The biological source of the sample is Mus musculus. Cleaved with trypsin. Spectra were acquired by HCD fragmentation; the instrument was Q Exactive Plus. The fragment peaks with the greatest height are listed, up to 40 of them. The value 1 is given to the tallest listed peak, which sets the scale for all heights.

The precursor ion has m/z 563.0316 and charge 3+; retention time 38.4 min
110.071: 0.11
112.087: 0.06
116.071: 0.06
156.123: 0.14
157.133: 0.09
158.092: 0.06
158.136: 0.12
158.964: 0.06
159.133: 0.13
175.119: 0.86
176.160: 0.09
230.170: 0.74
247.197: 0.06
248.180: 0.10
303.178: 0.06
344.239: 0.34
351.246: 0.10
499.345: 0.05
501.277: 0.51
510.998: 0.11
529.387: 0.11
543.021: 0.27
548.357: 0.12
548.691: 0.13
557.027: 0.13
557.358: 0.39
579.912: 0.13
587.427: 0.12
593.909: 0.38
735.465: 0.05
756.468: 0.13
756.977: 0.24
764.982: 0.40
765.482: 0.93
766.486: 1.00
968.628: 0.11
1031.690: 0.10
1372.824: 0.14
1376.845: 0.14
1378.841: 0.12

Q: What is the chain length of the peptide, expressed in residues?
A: Number of residues: 8.

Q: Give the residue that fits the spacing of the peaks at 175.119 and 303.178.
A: The residue mass of glutamine (Q) is 128.059, which matches the gap of 128.059.

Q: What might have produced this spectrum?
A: [TMT6plex]-K[TMT6plex]LK[TMT6plex]EPTQR
Confidence: 0.99

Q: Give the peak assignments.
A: 175.119 y1, 303.178 y2, 501.277 y4, 587.427 b1, 529.387 b3++, 593.909 b4++, 158.092 y1-NH3, 557.027 parent-H2O+++, 557.358 parent-NH3+++, 112.087 immonium R-NH3, 230.170 tag ion